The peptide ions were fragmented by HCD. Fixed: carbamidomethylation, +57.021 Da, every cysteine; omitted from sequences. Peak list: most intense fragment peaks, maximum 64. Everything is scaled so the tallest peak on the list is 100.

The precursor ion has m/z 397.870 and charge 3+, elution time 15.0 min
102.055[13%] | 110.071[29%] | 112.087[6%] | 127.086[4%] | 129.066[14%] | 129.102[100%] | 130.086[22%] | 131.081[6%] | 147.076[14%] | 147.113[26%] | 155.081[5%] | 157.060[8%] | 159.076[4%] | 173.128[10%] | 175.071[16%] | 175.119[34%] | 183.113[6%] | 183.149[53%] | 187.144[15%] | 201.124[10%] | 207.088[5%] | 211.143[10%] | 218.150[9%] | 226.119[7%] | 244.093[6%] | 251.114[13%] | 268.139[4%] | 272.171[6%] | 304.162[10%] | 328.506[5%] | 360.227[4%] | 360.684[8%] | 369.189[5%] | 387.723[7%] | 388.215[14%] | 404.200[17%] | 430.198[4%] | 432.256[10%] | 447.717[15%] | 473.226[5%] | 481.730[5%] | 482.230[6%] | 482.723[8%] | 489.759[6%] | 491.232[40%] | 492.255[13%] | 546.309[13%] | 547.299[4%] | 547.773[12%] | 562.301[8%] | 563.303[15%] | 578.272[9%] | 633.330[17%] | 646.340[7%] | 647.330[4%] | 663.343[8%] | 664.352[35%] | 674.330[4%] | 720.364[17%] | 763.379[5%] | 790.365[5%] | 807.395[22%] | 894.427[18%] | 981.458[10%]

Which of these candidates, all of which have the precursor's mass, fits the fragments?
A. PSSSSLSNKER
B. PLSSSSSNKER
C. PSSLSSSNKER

Answer: B (PLSSSSSNKER). Matched b and y ions by option: 6 for A, 14 for B and 10 for C.

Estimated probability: 99%
Ions assigned:
  175.119 y1
  304.162 y2
  432.256 y3
  633.330 y5
  720.364 y6
  360.684 y6++
  807.395 y7
  404.200 y7++
  894.427 y8
  447.717 y8++
  981.458 y9
  491.232 y9++
  547.773 y10++
  211.143 b2
  790.365 y7-NH3
  482.230 y9-H2O++
  482.723 y9-NH3++
  183.149 a2
  102.055 immonium E
  112.087 immonium R-NH3